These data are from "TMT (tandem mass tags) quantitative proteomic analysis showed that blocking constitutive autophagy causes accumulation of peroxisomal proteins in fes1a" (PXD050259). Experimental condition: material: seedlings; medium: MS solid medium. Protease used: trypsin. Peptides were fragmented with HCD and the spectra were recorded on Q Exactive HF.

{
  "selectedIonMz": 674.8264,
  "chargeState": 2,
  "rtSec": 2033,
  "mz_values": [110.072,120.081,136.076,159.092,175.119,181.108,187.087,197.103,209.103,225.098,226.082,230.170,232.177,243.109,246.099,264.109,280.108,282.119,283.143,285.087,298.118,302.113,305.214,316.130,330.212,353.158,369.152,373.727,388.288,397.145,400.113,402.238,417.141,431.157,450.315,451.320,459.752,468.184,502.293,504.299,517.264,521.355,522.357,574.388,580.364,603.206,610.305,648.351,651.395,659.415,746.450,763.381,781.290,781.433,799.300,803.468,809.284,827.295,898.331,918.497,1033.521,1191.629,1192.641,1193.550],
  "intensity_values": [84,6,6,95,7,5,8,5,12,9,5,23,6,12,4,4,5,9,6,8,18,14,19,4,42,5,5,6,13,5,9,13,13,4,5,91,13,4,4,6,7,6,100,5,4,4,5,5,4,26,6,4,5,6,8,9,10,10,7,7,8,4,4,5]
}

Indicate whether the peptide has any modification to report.
Yes, it is modified: acetylation on the N-terminus and a TMTpro tag on K9.

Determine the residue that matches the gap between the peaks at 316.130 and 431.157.
With a residue mass of 115.027, aspartate (D) matches the gap of 115.027.

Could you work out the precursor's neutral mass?
The calculation (m/z − 1.00728) × 2 returns 1347.638 Da.

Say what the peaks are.
| m/z | ion |
|---|---|
| 451.320 | y1 +K[TMTpro] |
| 522.357 | y2 +A |
| 659.415 | y3 +H |
| 746.450 | y4 +S |
| 373.727 | y4^2+ |
| 803.468 | y5 +G |
| 402.238 | y5^2+ |
| 918.497 | y6 +D |
| 459.752 | y6^2+ |
| 1033.521 | y7 +D |
| 517.264 | y7^2+ |
| 610.305 | y8^2+ +W |
| 316.130 | b2 +[Acetyl]-SW |
| 431.157 | b3 +D |
| 603.206 | b5 +DG |
| 827.295 | b7 +SH |
| 898.331 | b8 +A |
| 298.118 | b2-H2O |
| 809.284 | b7-H2O |
| 799.300 | a7 |
| 181.108 | HA-CO internal |
| 197.103 | SH-CO internal |
| 209.103 | HA internal |
| 225.098 | SH internal |
| 264.109 | GSH-H2O internal |
| 282.119 | GSH internal |
| 302.113 | WD internal |
| 353.158 | GSHA internal |
| 397.145 | DGSH internal |
| 417.141 | WDD internal |
| 110.072 | Imm-H |
| 159.092 | Imm-W |
| 305.214 | intact tag |

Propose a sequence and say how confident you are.
[Acetyl]-SWDDGSHAK[TMTpro] (99%)

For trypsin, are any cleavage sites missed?
It has none.

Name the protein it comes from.
Jacalin-related lectin 34 (JAL34, O04310), residues 2 to 10; number of other genes with the same peptide: 4.

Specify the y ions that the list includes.
y1, y2, y3, y4, y5, y6, y7 and y8.